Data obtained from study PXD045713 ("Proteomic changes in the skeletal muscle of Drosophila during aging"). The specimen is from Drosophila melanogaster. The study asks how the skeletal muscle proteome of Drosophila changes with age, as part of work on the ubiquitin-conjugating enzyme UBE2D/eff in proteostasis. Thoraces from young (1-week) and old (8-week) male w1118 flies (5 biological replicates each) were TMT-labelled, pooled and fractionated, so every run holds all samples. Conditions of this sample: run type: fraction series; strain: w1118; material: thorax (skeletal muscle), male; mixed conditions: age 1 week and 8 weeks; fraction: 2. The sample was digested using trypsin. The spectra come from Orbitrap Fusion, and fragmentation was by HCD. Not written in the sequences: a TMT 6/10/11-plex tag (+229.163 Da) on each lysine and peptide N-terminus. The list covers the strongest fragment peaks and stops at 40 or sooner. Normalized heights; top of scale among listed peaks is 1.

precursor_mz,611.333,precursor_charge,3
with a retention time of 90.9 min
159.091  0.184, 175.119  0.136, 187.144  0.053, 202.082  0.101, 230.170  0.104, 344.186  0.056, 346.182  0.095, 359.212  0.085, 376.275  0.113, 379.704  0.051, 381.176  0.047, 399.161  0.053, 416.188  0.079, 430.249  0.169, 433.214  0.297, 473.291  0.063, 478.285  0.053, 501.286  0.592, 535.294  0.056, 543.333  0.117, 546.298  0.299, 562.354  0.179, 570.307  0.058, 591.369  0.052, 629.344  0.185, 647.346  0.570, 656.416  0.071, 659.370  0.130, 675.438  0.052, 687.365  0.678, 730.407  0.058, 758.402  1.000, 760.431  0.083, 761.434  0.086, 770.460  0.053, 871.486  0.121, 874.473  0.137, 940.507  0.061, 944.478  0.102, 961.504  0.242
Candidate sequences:
1. EAAWAISNLTISGNR | 0.99
Elemental formula: C77[13C]4H131N22[15N]O25 | Share of listed intensity explained: 80% | Backbone bonds with an ion: 13 of 14 | Taxon: Drosophila melanogaster | Precursor neutral mass: 1830.977 Da | Order not shown by the fragments: G13-N14
What each peak is:
159.091  0.184 imm(W), 175.119  0.136 y1, 187.144  0.053 n/a, 202.082  0.101 int. SN, 230.170  0.104 tag ion, 344.186  0.056 n/a, 346.182  0.095 y3, 359.212  0.085 b1, 376.275  0.113 n/a, 379.704  0.051 n/a, 381.176  0.047 n/a, 399.161  0.053 n/a, 416.188  0.079 y4-NH3, 430.249  0.169 b2, 433.214  0.297 y4, 473.291  0.063 a3, 478.285  0.053 n/a, 501.286  0.592 b3, 535.294  0.056 n/a, 543.333  0.117 n/a, 546.298  0.299 y5, 562.354  0.179 n/a, 570.307  0.058 n/a, 591.369  0.052 n/a, 629.344  0.185 n/a, 647.346  0.570 y6, 656.416  0.071 n/a, 659.370  0.130 a4, 675.438  0.052 n/a, 687.365  0.678 b4, 730.407  0.058 a5, 758.402  1.000 b5, 760.431  0.083 y7, 761.434  0.086 n/a, 770.460  0.053 n/a, 871.486  0.121 b6, 874.473  0.137 y8, 940.507  0.061 b7-H2O, 944.478  0.102 y9-NH3, 961.504  0.242 y9